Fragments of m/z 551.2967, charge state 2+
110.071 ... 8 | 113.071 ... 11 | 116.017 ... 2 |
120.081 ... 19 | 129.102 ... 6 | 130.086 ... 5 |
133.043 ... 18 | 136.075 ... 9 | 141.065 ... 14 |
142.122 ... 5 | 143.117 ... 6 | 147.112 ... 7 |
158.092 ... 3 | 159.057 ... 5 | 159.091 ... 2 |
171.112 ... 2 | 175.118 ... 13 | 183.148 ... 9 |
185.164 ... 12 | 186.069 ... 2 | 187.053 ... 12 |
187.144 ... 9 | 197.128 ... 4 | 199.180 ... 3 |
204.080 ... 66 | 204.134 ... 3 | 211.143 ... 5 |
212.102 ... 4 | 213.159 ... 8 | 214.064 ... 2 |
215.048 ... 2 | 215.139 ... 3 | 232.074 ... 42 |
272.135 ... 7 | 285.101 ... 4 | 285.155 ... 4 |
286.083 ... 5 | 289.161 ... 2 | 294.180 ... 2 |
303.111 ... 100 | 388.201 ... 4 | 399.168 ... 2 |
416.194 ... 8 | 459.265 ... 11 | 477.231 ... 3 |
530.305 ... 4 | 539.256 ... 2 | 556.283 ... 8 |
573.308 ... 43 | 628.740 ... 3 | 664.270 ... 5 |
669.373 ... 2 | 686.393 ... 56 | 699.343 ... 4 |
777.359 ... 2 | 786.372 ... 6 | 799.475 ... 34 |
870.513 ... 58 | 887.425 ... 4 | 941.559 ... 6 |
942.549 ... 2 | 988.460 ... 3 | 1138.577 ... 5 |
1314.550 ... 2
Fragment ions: 303.111 b3, 204.080 a2, 870.513 y8, 686.393 y6, 573.308 y5, 232.074 b2, 799.475 y7, 133.043 a1, 175.118 y1, 459.265 y4, 556.283 y5-17, 416.194 b4, 272.135 y2-17, 143.117 internal-GL-28, 388.201 a4, 285.155 internal-ING, 285.101 b3-18, 158.092 y1-17, 289.161 y2, 214.064 b2-18, 171.112 internal-GL
Leading candidate: C[Carbamidomethyl]AALINGLNR
Conf.: confident, 99%
Formula: C45H80N16O14S
Precursor error: +2.5 ppm
Matched intensity: 68%
Measured neutral mass: 1100.579 Da
Order taken from the database: C1-A2, G7-L8

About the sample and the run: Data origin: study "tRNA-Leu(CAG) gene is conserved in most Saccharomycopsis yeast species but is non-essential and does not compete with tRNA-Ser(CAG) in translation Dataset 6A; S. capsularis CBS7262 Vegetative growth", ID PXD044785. Taxon: Saccharomycopsis capsularis. Sample details: strain: CBS7262; material: cells; time: vegetative growth, 3 days; medium: YPD agar. Proteins were proteolysed with trypsin. Run on Q Exactive. Charge deconvolution was applied to those fragments whose charge was readable.